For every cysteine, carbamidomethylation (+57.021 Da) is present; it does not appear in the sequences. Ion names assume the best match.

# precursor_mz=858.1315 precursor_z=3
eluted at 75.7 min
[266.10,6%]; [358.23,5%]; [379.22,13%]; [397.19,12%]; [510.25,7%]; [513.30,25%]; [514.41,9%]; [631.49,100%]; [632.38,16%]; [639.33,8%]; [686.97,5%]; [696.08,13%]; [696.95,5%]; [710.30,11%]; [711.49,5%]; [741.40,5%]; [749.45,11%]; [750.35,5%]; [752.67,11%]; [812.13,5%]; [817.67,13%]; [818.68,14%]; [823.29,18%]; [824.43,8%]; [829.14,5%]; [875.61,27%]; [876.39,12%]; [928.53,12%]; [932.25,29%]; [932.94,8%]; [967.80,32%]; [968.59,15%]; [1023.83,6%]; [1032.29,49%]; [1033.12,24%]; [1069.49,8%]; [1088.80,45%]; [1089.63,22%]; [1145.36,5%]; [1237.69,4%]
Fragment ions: {"631.49": "y11²⁺", "1032.29": "y18²⁺", "1088.80": "y19²⁺", "967.80": "y17²⁺", "932.25": "y16²⁺", "875.61": "y15²⁺", "513.30": "y4", "823.29": "b8", "817.67": "y14²⁺", "379.22": "b4-H2O", "696.08": "y12²⁺ or b13-H2O²⁺", "397.19": "b4", "752.67": "y13²⁺", "710.30": "b7", "514.41": "y4+i", "1069.49": "b10", "824.43": "b8+i", "639.33": "b6", "510.25": "b5", "266.10": "b3-H2O", "686.97": "y12-H2O²⁺", "711.49": "b7+i", "1145.36": "y20²⁺", "358.23": "y6²⁺"}
Interpretation: [+27.9949]-GPTLLEALDMLEPPVRPSDKPLR 0.85; else something unlisted 0.15
Mods: formylation on the N-terminus | Elemental formula: C114H190N30O35S | Error: -0.2 ppm | Share of listed intensity explained: 73% | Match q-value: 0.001 | Precursor neutral mass: 2571.373 Da | Stretches of unproven order: G1-T3, L11-E12, P13-P17, S18-D19, K20-R23

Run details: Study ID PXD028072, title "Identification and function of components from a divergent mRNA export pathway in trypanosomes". Origin (species): Trypanosoma cruzi Dm28c. The sample: strain: Dm28c; treatment: pull-down bait TcSub2. Digestion: trypsin. The mass spectrometer was LTQ Orbitrap XL ETD. Fragment tolerance: 0.5 m/z.